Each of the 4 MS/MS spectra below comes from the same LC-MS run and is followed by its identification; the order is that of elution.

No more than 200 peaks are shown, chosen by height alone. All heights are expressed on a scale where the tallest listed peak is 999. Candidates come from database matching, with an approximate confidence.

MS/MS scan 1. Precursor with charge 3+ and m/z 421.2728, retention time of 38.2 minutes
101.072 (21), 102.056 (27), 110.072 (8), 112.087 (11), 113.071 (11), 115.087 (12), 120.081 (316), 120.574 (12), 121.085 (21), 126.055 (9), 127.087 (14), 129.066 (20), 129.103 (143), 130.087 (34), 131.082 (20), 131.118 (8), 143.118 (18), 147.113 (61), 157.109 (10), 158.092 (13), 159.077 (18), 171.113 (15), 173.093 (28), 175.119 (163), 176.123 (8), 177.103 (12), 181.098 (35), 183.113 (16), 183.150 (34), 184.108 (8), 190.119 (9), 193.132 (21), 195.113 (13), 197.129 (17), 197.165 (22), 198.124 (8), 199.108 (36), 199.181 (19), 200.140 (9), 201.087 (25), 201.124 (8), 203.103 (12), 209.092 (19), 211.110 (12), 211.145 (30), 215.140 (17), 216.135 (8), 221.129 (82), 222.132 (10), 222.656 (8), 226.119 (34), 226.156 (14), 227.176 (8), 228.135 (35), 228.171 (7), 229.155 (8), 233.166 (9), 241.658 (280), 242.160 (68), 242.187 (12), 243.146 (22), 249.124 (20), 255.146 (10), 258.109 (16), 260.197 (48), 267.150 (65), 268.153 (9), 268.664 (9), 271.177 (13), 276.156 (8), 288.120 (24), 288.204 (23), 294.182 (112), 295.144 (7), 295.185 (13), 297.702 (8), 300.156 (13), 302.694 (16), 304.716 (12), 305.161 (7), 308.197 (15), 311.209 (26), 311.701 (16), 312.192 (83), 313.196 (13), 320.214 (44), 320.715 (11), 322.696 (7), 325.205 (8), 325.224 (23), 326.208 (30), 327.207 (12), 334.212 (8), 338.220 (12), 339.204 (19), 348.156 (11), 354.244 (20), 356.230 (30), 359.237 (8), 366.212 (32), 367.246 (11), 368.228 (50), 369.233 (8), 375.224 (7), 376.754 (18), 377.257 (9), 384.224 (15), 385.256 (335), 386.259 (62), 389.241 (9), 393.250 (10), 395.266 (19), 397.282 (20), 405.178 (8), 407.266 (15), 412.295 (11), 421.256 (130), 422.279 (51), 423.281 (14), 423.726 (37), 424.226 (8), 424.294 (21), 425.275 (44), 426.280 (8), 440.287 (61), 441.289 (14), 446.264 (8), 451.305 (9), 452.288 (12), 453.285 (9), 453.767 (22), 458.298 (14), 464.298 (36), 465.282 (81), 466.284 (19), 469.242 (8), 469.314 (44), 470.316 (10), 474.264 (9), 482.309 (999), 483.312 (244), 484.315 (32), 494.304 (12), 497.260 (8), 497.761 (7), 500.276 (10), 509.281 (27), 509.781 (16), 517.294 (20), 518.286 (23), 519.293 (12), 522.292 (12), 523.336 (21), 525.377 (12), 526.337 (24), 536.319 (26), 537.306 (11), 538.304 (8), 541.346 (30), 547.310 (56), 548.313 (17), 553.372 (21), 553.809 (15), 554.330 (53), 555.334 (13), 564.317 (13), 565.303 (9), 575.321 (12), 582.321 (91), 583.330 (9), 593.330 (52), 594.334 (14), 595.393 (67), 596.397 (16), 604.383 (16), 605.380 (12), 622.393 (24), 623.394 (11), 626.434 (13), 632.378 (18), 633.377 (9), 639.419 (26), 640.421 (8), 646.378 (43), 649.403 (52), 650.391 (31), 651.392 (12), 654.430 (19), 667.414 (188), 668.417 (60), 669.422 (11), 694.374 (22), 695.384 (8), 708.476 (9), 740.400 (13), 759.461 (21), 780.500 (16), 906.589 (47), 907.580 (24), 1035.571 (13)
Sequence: LNKPTLLPPIR (confidence 99%)
Assignments:
y(1) 175.12
y(2) 288.20
y(3) 385.26
y(3)^2+ 193.13
y(4) 482.31
y(4)^2+ 241.66
y(5) 595.39
y(6) 708.48
b(2) 228.14
b(3) 356.23
b(4) 453.29
b(5) 554.33
b(6) 667.41
b(6)^2+ 334.21
b(7) 780.50
y(1)-H2O 157.11
y(1)-NH3 158.09
y(2)-NH3 271.18
y(3)-H2O 367.25
y(3)-NH3 368.23
y(4)-H2O 464.30
y(4)-NH3 465.28
b(2)-NH3 211.11
b(3)-H2O 338.22
b(3)-NH3 339.20
b(5)-H2O 536.32
b(5)-NH3 537.31
b(5)-H2O^2+ 268.66
b(6)-H2O 649.40
b(6)-NH3 650.39
b(6)-H2O^2+ 325.21
a(2) 200.14
a(5) 526.34
a(6) 639.42
int. PT-CO 171.11
int. PT-H2O 181.10
int. LP-CO 183.15
int. PP 195.11
int. TL-H2O 197.13
int. PT 199.11
int. LL-CO 199.18
int. LP 211.15
int. TL 215.14
int. KP 226.16
int. LL 227.18
int. NK 243.15
int. PTL-H2O 294.18
int. LPP 308.20
int. PTL 312.19
int. PTLL 425.28
int. KPTL 440.29
imm R-NH3 112.09
y(1) isotope 176.12
y(4)^2+ isotope 242.16
int. PTL-H2O isotope 295.19
int. PTL isotope 313.20
y(3)-NH3 isotope 369.23
y(3) isotope 386.26
int. PTLL isotope 426.28
int. KPTL isotope 441.29
y(4)-NH3 isotope 466.28
y(4) isotope 483.31
y(4) 2nd isotope 484.32
b(5)-NH3 isotope 538.30
b(5) isotope 555.33
y(5) isotope 596.40
a(6) isotope 640.42
b(6)-NH3 isotope 651.39
b(6) isotope 668.42
b(6) 2nd isotope 669.42

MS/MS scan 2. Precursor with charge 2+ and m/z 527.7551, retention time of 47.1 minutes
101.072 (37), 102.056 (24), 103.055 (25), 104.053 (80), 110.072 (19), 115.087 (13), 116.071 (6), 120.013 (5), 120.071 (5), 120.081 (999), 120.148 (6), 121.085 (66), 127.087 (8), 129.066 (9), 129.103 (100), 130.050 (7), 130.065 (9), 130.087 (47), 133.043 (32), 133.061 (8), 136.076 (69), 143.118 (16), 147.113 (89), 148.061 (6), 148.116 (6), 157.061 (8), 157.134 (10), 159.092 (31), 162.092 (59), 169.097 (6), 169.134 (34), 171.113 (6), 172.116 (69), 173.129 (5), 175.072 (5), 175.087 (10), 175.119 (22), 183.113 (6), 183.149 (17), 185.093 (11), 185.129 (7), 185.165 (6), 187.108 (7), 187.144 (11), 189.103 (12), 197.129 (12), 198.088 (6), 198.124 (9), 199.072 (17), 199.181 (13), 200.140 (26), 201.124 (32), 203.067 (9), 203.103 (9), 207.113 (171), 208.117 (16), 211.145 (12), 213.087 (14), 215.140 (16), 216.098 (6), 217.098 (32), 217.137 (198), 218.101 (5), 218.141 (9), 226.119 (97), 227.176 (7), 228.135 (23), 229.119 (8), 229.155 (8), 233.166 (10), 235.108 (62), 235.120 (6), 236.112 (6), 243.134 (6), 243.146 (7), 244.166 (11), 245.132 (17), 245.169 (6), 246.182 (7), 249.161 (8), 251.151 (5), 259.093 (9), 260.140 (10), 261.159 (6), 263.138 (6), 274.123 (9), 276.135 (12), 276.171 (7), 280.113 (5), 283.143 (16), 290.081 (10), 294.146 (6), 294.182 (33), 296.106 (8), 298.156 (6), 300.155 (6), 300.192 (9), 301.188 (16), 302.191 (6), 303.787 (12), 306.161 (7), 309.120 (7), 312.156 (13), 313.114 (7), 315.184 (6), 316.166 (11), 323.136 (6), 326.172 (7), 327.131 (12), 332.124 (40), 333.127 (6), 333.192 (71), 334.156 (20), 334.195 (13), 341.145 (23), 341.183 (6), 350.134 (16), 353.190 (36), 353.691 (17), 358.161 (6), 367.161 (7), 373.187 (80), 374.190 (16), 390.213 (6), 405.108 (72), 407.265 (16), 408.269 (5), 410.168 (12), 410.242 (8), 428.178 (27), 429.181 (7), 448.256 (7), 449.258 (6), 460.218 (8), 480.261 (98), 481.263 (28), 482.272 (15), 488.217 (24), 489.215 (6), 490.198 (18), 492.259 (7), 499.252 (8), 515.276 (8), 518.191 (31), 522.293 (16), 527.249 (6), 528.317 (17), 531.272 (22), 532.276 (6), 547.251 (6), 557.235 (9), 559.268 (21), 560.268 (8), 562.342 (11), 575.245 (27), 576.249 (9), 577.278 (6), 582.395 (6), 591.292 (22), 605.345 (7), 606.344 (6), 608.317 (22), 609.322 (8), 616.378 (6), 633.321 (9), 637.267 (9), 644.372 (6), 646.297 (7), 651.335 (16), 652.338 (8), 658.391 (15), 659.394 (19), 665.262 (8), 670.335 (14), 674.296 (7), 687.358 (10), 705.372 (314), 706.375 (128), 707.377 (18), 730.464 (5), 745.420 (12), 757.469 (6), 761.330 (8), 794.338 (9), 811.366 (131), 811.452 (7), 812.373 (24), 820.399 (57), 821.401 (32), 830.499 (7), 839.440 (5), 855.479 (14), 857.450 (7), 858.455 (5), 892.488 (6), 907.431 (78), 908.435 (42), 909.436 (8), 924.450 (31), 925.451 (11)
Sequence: FSDPQFWK (confidence 99%)
Assignments:
y(1) 147.11
y(2) 333.19
y(3) 480.26
y(4) 608.32
y(5) 705.37
y(5)^2+ 353.19
y(6) 820.40
y(7) 907.43
b(2) 235.11
b(3) 350.13
b(5) 575.25
y(1)-H2O 129.10
y(1)-NH3 130.09
y(2)-H2O 315.18
y(2)-NH3 316.17
y(4)-NH3 591.29
b(2)-H2O 217.10
b(3)-H2O 332.12
b(5)-H2O 557.24
a(2) 207.11
a(5) 547.25
int. SD-CO 175.07
int. DP-CO 185.09
int. PQ-CO 198.12
int. SD 203.07
int. DP 213.09
int. PQ 226.12
int. QF 276.14
int. FW-CO 306.16
int. FW 334.16
int. DPQ 341.15
int. PQF 373.19
int. SDPQ 428.18
int. DPQF 488.22
int. PQFW 559.27
imm Q 101.07
imm F 120.08
imm W 159.09
imm F isotope 121.09
y(1) isotope 148.12
a(2) isotope 208.12
b(2)-H2O isotope 218.10
b(2) isotope 236.11
b(3)-H2O isotope 333.13
y(2) isotope 334.20
y(5)^2+ isotope 353.69
int. PQF isotope 374.19
int. SDPQ isotope 429.18
y(3) isotope 481.26
y(3) 2nd isotope 482.27
int. PQFW isotope 560.27
b(5) isotope 576.25
y(4) isotope 609.32
y(5) isotope 706.38
y(5) 2nd isotope 707.38
y(6) isotope 821.40
y(7) isotope 908.44
y(7) 2nd isotope 909.44

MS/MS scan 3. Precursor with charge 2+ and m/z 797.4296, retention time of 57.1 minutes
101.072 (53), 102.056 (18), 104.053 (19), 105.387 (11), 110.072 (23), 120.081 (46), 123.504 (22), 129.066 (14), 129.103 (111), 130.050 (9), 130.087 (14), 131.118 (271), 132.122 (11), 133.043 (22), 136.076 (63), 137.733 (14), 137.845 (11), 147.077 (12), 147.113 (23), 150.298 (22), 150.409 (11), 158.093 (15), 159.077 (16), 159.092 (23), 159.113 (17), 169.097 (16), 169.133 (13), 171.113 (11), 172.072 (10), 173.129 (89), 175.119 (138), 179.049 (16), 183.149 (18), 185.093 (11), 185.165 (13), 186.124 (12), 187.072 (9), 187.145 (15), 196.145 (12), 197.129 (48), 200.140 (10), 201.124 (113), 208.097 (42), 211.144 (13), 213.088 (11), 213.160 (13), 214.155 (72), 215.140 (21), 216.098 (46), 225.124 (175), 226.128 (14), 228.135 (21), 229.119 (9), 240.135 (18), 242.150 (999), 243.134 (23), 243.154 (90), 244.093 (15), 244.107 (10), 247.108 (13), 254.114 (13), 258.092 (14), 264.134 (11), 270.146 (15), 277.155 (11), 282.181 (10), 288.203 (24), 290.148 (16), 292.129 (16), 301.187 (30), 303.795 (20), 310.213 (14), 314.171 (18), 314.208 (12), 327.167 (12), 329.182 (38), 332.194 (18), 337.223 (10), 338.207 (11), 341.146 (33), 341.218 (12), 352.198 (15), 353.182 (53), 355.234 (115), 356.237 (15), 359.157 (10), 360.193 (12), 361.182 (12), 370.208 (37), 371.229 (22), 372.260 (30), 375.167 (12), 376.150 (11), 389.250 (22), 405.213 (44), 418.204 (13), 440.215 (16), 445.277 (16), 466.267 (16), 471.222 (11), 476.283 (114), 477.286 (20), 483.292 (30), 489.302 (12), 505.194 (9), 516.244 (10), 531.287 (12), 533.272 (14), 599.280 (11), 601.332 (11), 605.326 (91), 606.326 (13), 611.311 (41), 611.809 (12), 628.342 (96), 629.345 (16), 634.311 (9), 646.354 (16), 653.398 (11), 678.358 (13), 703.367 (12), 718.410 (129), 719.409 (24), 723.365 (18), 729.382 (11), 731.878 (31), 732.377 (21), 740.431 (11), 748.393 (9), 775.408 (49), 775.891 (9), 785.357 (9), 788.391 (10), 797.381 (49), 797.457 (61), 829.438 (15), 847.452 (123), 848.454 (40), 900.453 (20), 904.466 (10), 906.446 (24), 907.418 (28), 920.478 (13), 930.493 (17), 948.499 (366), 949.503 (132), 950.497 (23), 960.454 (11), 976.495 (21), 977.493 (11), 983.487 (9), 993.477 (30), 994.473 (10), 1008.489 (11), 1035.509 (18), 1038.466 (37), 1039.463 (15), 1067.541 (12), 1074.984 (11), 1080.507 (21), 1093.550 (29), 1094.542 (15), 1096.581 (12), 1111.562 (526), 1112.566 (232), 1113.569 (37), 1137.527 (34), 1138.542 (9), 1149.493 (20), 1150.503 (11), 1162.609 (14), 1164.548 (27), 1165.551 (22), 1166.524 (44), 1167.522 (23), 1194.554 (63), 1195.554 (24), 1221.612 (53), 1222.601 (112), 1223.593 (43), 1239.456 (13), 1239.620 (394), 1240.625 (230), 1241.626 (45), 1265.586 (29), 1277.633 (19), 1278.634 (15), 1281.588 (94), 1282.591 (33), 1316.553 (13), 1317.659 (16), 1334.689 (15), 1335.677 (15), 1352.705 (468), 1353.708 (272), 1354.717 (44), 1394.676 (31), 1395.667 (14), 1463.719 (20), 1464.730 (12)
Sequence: LQIQYTELESTIR (confidence 99%)
Assignments:
y(1) 175.12
y(2) 288.20
y(3) 389.25
y(4) 476.28
y(5) 605.33
y(6) 718.41
y(7) 847.45
y(8) 948.50
y(9) 1111.56
y(10) 1239.62
y(11) 1352.71
b(2) 242.15
b(3) 355.23
b(4) 483.29
b(5) 646.35
y(1)-NH3 158.09
y(7)-H2O 829.44
y(8)-H2O 930.49
y(9)-H2O 1093.55
y(10)-H2O 1221.61
y(10)-NH3 1222.60
y(10)-H2O^2+ 611.31
y(11)-H2O 1334.69
y(11)-NH3 1335.68
y(12)-H2O^2+ 731.88
b(2)-NH3 225.12
b(3)-H2O 337.22
b(3)-NH3 338.21
b(4)-NH3 466.27
b(5)-H2O 628.34
a(2) 214.16
int. TI-CO 187.15
int. TI-H2O 197.13
int. TI 215.14
int. EL 243.13
int. QY-CO 264.13
int. QY 292.13
int. QIQ 370.21
int. IQY 405.21
int. QIQY 533.27
imm Q 101.07
imm E 102.06
imm Y 136.08
b(2)-NH3 isotope 226.13
b(2) isotope 243.15
b(3) isotope 356.24
y(4) isotope 477.29
y(5) isotope 606.33
y(10)-H2O^2+ isotope 611.81
b(5)-H2O isotope 629.35
y(6) isotope 719.41
y(12)-H2O^2+ isotope 732.38
y(7) isotope 848.45
y(8) isotope 949.50
y(9) isotope 1112.57
y(9) 2nd isotope 1113.57
y(10) isotope 1240.63
y(10) 2nd isotope 1241.63
y(11) isotope 1353.71
y(11) 2nd isotope 1354.72

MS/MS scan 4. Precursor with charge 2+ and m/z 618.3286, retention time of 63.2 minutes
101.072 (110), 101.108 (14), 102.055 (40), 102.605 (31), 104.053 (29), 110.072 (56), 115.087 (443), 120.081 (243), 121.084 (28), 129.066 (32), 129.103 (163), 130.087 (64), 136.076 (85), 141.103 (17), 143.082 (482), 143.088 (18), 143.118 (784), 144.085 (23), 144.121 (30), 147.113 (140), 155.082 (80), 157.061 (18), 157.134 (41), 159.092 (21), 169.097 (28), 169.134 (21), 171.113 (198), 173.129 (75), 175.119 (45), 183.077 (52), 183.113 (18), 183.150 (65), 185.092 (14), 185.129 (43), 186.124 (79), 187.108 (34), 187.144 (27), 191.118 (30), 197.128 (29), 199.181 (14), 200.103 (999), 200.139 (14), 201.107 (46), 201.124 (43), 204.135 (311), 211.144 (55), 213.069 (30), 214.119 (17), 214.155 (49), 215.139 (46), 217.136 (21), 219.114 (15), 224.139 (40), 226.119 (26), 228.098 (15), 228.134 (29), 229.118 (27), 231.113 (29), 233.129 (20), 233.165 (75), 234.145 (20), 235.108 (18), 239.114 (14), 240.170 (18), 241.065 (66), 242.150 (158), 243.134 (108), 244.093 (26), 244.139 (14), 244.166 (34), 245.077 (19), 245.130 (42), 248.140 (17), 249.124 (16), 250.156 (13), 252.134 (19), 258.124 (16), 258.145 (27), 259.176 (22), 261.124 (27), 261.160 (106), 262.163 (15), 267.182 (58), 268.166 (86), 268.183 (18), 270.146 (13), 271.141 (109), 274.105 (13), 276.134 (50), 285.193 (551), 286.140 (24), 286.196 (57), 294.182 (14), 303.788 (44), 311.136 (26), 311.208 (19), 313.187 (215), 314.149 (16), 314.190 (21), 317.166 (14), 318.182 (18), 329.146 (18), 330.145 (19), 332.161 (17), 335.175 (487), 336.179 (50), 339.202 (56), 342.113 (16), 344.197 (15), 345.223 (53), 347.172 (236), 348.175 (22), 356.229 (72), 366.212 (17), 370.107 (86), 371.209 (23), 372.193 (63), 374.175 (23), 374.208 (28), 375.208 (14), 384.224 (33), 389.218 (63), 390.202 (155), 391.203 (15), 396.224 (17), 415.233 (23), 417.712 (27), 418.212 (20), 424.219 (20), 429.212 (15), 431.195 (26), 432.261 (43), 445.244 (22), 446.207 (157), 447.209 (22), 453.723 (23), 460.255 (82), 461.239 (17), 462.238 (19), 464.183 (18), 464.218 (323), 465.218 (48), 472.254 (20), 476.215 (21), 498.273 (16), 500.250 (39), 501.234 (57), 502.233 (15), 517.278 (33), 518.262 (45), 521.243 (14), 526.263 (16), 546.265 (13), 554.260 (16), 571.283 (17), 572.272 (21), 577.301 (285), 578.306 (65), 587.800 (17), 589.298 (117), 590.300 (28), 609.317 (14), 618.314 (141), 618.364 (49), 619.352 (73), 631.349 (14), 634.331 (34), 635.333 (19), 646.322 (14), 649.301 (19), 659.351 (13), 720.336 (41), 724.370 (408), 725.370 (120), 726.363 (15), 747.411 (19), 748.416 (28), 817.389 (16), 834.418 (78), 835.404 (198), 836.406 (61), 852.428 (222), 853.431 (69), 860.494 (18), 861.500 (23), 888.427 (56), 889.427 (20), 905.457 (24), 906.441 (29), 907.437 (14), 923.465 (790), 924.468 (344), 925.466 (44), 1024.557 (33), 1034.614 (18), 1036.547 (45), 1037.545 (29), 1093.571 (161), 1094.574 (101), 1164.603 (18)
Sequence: AAGIAQFLEMGK (confidence 99%)
Assignments:
y(1) 147.11
y(2) 204.14
y(3) 335.18
y(4) 464.22
y(5) 577.30
y(6) 724.37
y(7) 852.43
y(8) 923.47
y(8)^2+ 462.24
y(9) 1036.55
y(10) 1093.57
y(11) 1164.60
b(2) 143.08
b(3) 200.10
b(4) 313.19
b(5) 384.22
b(7) 659.35
y(1)-H2O 129.10
y(1)-NH3 130.09
y(2)-H2O 186.12
y(2)-NH3 187.11
y(3)-H2O 317.17
y(4)-H2O 446.21
y(7)-H2O 834.42
y(7)-NH3 835.40
y(7)-H2O^2+ 417.71
y(8)-H2O 905.46
y(8)-NH3 906.44
y(8)-NH3^2+ 453.72
b(5)-H2O 366.21
a(2) 115.09
a(4) 285.19
a(5) 356.23
precursor-H2O^2+ 609.32
int. AG 129.07
int. GI-CO 143.12
int. IA-CO 157.13
int. GI 171.11
int. IA 185.13
int. LE-CO 215.14
int. FL-CO 233.17
int. AGI 242.15
int. LE 243.13
int. QF-CO 248.14
int. FL 261.16
int. QF 276.13
int. AQF 347.17
int. FLE-H2O 372.19
int. LEM 374.18
int. QFL 389.22
int. FLE 390.20
int. LEMG 431.20
int. IAQF 460.26
int. QFLE 518.26
int. FLEM 521.24
imm Q 101.07
imm K 101.11
imm E 102.06
imm M 104.05
imm F 120.08
imm F isotope 121.08
b(2) isotope 144.09
int. GI-CO isotope 144.12
b(3) isotope 201.11
int. LE isotope 244.14
int. FL isotope 262.16
a(4) isotope 286.20
b(4) isotope 314.19
y(3) isotope 336.18
int. AQF isotope 348.18
int. FLE isotope 391.20
y(7)-H2O^2+ isotope 418.21
y(4)-H2O isotope 447.21
y(4) isotope 465.22
y(5) isotope 578.31
y(6) isotope 725.37
y(7)-NH3 isotope 836.41
y(7) isotope 853.43
y(8)-NH3 isotope 907.44
y(8) isotope 924.47
y(8) 2nd isotope 925.47
y(9) isotope 1037.55
y(10) isotope 1094.57
Probably mixed in: IPYLISPAFGR, charge 2, m/z 617.36; its peaks: y(1) 175.12, b(2) 211.14, b(3) 374.21, y(6) 634.33, y(7) 747.41, y(8) 860.49

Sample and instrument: Material from Actinia fragacea was analysed. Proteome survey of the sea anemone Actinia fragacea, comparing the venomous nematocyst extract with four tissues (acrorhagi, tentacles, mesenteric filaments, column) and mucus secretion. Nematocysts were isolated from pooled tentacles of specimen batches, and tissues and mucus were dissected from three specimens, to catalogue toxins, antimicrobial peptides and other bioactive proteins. Sample details: extract: SDT buffer protein extract, trypsin digest. For digestion, trypsin was used. The spectra come from Q Exactive HF, and fragmentation was by HCD.